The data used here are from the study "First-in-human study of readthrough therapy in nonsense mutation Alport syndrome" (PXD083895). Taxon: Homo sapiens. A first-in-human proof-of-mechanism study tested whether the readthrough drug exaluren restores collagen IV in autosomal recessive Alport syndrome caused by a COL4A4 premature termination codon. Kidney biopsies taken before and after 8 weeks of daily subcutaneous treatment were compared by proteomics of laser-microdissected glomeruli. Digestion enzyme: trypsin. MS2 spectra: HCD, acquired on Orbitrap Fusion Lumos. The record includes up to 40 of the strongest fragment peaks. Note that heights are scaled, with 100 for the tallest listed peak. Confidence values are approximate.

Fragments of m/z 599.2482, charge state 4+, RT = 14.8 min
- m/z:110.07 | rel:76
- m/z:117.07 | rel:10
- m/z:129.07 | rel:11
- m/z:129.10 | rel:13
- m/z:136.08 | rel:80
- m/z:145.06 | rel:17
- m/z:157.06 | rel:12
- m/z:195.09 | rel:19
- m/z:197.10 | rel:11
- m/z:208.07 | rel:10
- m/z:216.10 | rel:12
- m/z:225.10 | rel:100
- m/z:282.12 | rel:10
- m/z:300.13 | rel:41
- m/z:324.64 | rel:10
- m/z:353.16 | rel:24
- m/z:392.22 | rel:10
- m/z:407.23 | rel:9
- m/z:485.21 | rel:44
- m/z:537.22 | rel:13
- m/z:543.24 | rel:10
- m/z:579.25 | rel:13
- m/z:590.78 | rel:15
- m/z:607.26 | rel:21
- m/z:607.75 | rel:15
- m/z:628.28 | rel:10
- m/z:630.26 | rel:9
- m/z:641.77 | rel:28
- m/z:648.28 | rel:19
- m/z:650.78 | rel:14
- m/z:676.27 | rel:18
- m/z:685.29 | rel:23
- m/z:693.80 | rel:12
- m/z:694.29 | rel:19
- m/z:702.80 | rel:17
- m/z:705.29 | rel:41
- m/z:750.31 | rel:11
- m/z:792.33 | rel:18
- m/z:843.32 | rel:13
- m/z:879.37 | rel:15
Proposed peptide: SHQSSYGQHGSGSSQSSGYGQHGS - 0.90
Modifications: none
Calculated mass: 2392.9653 Da
Precursor mass error: -0.7 ppm
Bond coverage: 11 of 23
From protein: Filaggrin-2 (FLG2, Q5D862)
Neutral mass: 2392.964 Da
Residues whose order the peaks leave open: S1-H2, S4-G12, G20-Q21, H22-S24
Matched peaks:
imm(H) 110.07
imm(Y) 136.08
y2-H2O 145.06
HG internal 195.09
a2 197.10
QS internal 216.10
b2 225.10
y3-H2O 282.12
y3 300.13
y6++ 324.64
b3 353.16
y5 485.21
b12++ 607.26
y6-H2O 630.26
b13-H2O++ 641.77
y6 648.28
b13++ 650.78
b14-H2O++ 685.29
b14++ 694.29
y7 705.29
y8 792.33
y9 879.37